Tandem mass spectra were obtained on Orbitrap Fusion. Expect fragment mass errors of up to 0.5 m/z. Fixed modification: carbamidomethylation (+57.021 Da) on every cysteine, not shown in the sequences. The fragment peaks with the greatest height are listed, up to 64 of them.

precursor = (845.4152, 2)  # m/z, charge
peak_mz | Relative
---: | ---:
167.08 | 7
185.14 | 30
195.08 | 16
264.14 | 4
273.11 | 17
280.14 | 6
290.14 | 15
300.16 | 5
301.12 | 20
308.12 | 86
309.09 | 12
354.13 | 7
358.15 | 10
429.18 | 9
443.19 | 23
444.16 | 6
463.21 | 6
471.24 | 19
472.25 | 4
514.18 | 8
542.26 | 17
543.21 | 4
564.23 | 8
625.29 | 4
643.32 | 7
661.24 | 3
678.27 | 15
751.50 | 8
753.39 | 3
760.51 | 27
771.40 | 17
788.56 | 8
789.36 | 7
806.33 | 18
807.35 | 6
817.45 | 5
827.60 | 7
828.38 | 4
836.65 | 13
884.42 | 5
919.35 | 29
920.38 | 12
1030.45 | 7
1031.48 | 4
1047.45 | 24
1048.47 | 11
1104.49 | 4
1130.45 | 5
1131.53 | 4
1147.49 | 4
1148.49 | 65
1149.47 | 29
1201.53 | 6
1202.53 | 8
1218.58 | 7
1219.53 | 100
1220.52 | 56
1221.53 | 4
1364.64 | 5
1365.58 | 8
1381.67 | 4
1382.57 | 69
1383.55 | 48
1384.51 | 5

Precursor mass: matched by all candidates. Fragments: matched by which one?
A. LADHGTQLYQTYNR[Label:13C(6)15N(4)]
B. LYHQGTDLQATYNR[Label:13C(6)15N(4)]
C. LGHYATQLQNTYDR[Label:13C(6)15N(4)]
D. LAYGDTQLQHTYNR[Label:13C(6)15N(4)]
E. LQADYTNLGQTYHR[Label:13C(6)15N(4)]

C; LGHYATQLQNTYDR[Label:13C(6)15N(4)]. Matches (b and y ions) = 6 for A, 6 for B, 21 for C, 7 for D and 9 for E.

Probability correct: 99%
Ion assignments: y(1)-H2O = 167.08, y(1) = 185.14, a(3) = 280.14, b(3)-H2O = 290.14, y(2) = 300.16, b(3) = 308.12, a(4) = 443.19, y(3) = 463.21, b(4) = 471.24, b(4) 13C = 472.25, a(5) = 514.18, b(5) = 542.26, b(5) 13C = 543.21, y(4) = 564.23, b(6)-H2O = 625.29, b(6) = 643.32, y(5)-NH3 = 661.24, y(5) = 678.27, y(12)-H2O^2+ = 751.50, y(12)^2+ = 760.51, b(7) = 771.40, y(6) = 806.33, y(6) 13C = 807.35, p-H2O^2+ = 836.65, b(8) = 884.42, y(7) = 919.35, y(7) 13C = 920.38, y(8)-NH3 = 1030.45, y(8)-NH3 13C = 1031.48, y(8) = 1047.45, y(8) 13C = 1048.47, y(9)-H2O = 1130.45, y(9) = 1148.49, y(9) 13C = 1149.47, y(10)-H2O = 1201.53, y(10)-NH3 = 1202.53, y(10) = 1219.53, y(10) 13C = 1220.52, y(11)-H2O = 1364.64, y(11)-NH3 = 1365.58, y(11) = 1382.57, y(11) 13C = 1383.55